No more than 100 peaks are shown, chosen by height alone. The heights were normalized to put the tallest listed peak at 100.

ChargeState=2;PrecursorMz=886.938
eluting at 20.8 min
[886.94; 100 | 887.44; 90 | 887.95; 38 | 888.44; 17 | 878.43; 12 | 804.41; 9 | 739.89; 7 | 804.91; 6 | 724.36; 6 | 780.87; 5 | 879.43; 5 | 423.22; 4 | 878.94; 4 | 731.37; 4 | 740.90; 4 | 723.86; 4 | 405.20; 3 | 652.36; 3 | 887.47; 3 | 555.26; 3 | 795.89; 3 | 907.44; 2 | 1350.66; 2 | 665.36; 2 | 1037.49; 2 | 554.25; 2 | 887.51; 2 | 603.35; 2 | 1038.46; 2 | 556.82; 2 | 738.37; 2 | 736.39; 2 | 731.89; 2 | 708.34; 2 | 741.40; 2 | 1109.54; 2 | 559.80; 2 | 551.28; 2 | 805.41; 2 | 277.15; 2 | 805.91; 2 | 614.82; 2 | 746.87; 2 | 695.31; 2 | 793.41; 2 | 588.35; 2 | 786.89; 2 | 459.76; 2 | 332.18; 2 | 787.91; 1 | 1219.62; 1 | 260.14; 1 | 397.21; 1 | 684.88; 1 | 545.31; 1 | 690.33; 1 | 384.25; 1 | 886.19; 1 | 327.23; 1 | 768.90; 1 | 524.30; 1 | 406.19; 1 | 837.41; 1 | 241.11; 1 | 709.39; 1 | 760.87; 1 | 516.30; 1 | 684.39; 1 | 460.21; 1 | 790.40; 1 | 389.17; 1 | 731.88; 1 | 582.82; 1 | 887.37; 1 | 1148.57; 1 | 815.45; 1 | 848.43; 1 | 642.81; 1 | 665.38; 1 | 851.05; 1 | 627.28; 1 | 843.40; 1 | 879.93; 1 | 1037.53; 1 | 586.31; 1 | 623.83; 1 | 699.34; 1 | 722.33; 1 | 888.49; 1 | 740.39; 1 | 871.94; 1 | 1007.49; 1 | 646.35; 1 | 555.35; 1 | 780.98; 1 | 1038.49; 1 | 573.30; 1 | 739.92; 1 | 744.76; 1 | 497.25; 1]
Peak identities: 423.22 is y3 | 554.25 is y4 | 738.37 is y6 | 1037.49 is y9 | 695.31 is y13 2+ | 723.86 is y14 2+ | 780.87 is y15 2+ | 837.41 is y16 2+ | 327.23 is b3 | 384.25 is b4 | 665.36 is b7 | 736.39 is b8 | 793.41 is b9 | 907.44 is b10 | 1148.57 is b12 | 1219.62 is b13 | 1350.66 is b14 | 739.89 is b15 2+ | 804.41 is b16 2+ | 277.15 is y2-H2O | 405.20 is y3-H2O | 848.43 is y7-H2O
Proposed sequence: VINGGSHAGNKLAMQEF
Assignment confidence: confident
PTMs: none | Molecular formula: C76H121N23O24S | Share of listed intensity explained: 14% | Neutral mass: 1771.861 Da | Cleavage: one end was not made by the enzyme | Residues whose order the peaks leave open: G5-H7

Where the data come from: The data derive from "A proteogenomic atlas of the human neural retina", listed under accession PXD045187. Material from Homo sapiens was analysed. Conditions of this sample: material: neural retina; clinical group: healthy (no visual impairment). Proteins were cut into peptides with chymotrypsin. Spectra were acquired on timsTOF Pro 2. Fragment m/z values are accurate only to about 0.5.